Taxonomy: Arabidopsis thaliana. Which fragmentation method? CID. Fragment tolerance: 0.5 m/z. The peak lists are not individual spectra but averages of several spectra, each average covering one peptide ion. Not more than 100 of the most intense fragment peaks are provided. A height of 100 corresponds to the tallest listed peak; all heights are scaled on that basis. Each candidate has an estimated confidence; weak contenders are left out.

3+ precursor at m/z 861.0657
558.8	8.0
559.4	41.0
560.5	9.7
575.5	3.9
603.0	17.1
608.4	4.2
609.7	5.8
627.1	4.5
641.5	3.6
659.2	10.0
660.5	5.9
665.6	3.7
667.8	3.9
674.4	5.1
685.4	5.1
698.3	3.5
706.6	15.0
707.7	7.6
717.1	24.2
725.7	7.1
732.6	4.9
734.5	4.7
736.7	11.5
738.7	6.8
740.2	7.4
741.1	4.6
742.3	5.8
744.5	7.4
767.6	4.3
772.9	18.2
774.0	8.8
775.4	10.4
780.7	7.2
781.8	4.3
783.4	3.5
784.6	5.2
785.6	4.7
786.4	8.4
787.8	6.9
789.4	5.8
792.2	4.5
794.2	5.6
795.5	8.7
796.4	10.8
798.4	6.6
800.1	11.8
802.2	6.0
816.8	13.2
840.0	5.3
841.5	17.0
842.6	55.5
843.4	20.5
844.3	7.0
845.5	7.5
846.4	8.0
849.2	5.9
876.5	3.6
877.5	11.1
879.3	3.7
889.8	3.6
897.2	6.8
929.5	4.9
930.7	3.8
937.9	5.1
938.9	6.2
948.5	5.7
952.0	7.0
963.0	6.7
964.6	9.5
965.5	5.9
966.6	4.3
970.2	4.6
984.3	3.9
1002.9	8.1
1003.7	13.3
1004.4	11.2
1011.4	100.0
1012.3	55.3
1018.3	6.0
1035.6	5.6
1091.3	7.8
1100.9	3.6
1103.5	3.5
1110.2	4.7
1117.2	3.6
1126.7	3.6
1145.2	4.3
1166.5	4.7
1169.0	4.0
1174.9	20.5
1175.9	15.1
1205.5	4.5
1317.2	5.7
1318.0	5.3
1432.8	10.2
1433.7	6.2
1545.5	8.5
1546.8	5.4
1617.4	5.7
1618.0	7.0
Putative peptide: [Acetyl]-M[Oxidation]ISRSYT[Phospho]N[Deamidated]LLDLASGNFPVMGR - about even, 45% / [Acetyl]-M[Oxidation]IS[Phospho]RSYTN[Deamidated]LLDLASGNFPVMGR - less likely, 20% / [Acetyl]-M[Oxidation]ISRS[Phospho]YTN[Deamidated]LLDLASGNFPVMGR - less likely, 15% / [Acetyl]-M[Oxidation]ISRSY[Phospho]TN[Deamidated]LLDLASGNFPVMGR - less likely, 10%
Too few site-determining ions to place the modification firmly.
Organism: Arabidopsis thaliana
Ion assignments for the first candidate: 559.4 [y5], 560.5 [y5 isotope], 706.6 [y6], 707.7 [y6 isotope], 796.4 [b6], 877.5 [y8], 963.0 [b17-H3PO4^2], 964.6 [y9], 965.5 [y9 isotope], 1011.4 [b18-H3PO4^2 or b17^2], 1035.6 [y10], 1110.2 [b19^2], 1126.7 [b20-H3PO4^2], 1546.8 [b12]